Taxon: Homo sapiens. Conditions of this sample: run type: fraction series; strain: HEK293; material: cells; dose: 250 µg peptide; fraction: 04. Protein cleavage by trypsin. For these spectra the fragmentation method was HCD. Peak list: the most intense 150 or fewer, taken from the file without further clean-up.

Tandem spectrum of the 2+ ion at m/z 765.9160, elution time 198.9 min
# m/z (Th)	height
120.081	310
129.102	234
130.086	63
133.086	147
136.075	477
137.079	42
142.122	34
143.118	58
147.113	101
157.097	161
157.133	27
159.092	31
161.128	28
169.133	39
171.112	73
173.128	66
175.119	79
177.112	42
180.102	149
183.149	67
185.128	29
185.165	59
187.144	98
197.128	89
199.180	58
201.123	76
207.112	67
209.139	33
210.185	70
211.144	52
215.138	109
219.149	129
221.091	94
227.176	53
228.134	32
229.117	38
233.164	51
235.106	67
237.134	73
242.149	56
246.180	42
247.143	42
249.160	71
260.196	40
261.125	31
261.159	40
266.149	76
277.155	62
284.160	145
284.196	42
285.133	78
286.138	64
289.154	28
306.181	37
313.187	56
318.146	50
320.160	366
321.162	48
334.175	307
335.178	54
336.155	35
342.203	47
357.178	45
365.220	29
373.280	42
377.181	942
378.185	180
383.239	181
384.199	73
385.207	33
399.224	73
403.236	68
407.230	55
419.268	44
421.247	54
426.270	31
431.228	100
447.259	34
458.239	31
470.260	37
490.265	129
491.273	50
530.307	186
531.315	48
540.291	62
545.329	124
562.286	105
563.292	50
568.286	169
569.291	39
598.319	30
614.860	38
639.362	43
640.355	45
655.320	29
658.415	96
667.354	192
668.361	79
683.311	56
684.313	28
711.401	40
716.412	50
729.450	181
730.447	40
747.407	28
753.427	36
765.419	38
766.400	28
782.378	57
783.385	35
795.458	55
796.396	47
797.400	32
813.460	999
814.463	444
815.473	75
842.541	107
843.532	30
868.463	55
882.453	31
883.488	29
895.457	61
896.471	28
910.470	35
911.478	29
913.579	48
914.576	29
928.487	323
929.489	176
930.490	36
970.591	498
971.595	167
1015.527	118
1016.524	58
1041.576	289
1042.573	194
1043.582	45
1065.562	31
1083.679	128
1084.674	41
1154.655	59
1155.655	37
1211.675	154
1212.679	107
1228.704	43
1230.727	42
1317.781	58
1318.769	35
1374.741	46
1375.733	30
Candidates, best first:
* [Carbamyl]-LYGLLDPSVFHVK (confidence 99%)
Modified residues: carbamylation on the N-terminus
Elemental formula: C73H111N17O19
Error: -4.4 ppm
Share of listed intensity explained: 62%
Backbone bonds with an ion: 11 of 12
Source protein: Nucleolar complex protein 4 homolog (NOC4L, Q9BVI4)
Protein positions: 330-342
Observed mass: 1529.817 Da
Order not fixed by the main ion series: S8-V9
Annotation: y7 at 813.460, b3 at 377.181, imm. Y at 136.075, y7+i at 814.463, b2 at 320.160, y8 at 928.487, imm. F at 120.081, int(YGL) at 334.175, y9 at 1041.576, a1 at 129.102, y9+i at 1042.573, int(PSVFHV) at 667.354, y4 at 530.307, y3 at 383.239, b3+i at 378.185, y8+i at 929.489, int(PSVFH) at 568.286, b1 at 157.097, y11 at 1211.675, int(PSV) at 284.160, b4 at 490.265, int(VF-CO) at 219.149, y11+i at 1212.679, y1 at 147.113, int(PSVF) at 431.228, int(YG) at 221.091, int(PSVFHV)+i at 668.361, int(FH) at 285.133, int(LD-CO) at 201.123, int(PSV-H2O) at 266.149, y7+2i at 815.473, int(HV) at 237.134, int(GL) at 171.112, int(GLLD) at 399.224, y1-NH3 at 130.086, y10 at 1154.655, int(GL-CO) at 143.118, int(LL-CO) at 199.180, y7²⁺ at 407.230, int(YGL)+i at 335.178, int(LL) at 227.176, y6 at 716.412, b4+i at 491.273, b2+i at 321.162, y4+i at 531.315, int(LLD) at 342.203, y12 at 1374.741, y9+2i at 1043.582, int(GLL) at 284.196, y2 at 246.180, imm. Y+i at 137.079, int(VF) at 247.143, int(PSVFH)+i at 569.291, int(LD) at 229.117, y10+i at 1155.655, y8+2i at 930.490, y8-H2O at 910.470, int(YGLL) at 447.259, int(HV-CO) at 209.139, y12+i at 1375.733, y8-H2O+i at 911.478